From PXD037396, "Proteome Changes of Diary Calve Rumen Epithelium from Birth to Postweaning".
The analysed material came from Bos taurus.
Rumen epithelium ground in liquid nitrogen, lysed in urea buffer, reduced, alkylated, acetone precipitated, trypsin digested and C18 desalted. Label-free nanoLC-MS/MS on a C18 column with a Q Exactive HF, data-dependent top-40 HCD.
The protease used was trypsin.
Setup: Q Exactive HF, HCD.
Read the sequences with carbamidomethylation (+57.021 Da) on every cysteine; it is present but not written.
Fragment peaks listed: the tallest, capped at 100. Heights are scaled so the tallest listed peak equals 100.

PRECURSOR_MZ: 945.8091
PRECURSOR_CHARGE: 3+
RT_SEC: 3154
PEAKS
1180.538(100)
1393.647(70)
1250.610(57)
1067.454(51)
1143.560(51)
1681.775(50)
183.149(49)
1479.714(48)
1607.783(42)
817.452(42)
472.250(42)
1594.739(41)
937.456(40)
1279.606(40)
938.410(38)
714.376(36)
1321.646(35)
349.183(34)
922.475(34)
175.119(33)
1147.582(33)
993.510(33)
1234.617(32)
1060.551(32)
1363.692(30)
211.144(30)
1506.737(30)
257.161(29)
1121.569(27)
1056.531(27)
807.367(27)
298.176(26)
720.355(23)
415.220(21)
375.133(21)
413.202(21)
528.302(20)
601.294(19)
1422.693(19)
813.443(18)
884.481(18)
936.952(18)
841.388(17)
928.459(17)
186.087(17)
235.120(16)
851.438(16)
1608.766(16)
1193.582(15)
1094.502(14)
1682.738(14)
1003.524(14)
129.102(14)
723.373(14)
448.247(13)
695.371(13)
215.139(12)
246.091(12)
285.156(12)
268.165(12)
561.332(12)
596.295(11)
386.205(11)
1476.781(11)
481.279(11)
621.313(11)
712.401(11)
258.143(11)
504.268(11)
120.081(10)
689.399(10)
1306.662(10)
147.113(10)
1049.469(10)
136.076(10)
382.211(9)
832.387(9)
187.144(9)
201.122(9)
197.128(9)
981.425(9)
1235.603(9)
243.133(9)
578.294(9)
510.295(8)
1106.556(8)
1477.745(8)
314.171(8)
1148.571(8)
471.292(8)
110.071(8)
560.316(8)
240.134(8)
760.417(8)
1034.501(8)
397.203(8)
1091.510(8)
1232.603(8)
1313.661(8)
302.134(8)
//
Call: MNEVPCHLIVLTDGISGDAVLEPAER
Estimated confidence: almost certain
Chemical formula: C121H199N33O41S2
Monoisotopic mass: 2834.3943 Da
Precursor error: +3.9 ppm
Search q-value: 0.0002
Organism: Bos taurus
Interpreted peaks:
mz,ion
175.119,y_1 +R
472.250,y_4 +PAE
601.294,y_5 +E
714.376,y_6 +L
813.443,y_7 +V
884.481,y_8 +A
1056.531,y_10 +GD
1143.560,y_11 +S
1313.661,y_13 +GI
246.091,b_2 +MN
375.133,b_3 +E
981.425,b_8
1094.502,b_9 +I
1193.582,b_10 +V
1306.662,b_11 +L
110.071,H immonium
Another precursor seems to contribute: GAGVTLNVLEMSSEDLEK, charge 2, m/z 946.47; its peaks: y_1 147.113, b_3 186.087, b_4 285.156, b_5 386.205, y_4 504.268, b_8 712.401, y_7 807.367, y_8 938.410, y_9 1067.454, y_10 1180.538, y_11 1279.606, y_12 1393.647, y_13 1506.737, y_14 1607.783